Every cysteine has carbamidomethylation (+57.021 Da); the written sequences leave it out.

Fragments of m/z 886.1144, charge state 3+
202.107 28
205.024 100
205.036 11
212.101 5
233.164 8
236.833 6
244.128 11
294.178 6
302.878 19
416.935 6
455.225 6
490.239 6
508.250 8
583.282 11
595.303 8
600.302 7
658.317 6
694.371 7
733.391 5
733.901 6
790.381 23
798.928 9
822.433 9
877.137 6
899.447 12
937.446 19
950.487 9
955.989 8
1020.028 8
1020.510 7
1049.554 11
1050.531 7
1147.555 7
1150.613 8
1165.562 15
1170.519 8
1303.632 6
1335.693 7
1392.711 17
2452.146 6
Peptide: [Acetyl]-LHGGTPANFLDVGGGATVQQVTEAFK (prob. 85%)
Chemical formula: C118H182N32O38 | Theoretical neutral mass: 2655.3293 Da | Explained intensity: 40% | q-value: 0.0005 | Protein match: Succinate--CoA ligase [ADP-forming] subunit beta, mitochondrial (Sucla2, Q9Z2I9) | Species: Mus musculus | Residues the ladder does not order: L1-T5, P6-N8, G14-A16, T22-A24, F25-K26
Marked peaks:
  294.178 y2+
  490.239 b5-H2O+
  508.250 b5+
  583.282 b11++
  595.303 y5+
  658.317 b7-H2O+
  694.371 y6+
  790.381 b8+
  822.433 y7+
  937.446 b9+
  950.487 y8+
  1049.554 y9+
  1050.531 b10+
  1147.555 b11-H2O+
  1150.613 y10+
  1165.562 b11+
  1303.632 b13-H2O+
  1335.693 y13+
  1392.711 y14+

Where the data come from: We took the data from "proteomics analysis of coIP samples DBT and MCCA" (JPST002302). The sample derives from Mus musculus. Conditions of this sample: genotype: wild type; treatment: anti-MCCA antibody pull-down. Proteins were proteolysed with trypsin. Spectra were acquired by HCD fragmentation; the instrument was Q Exactive.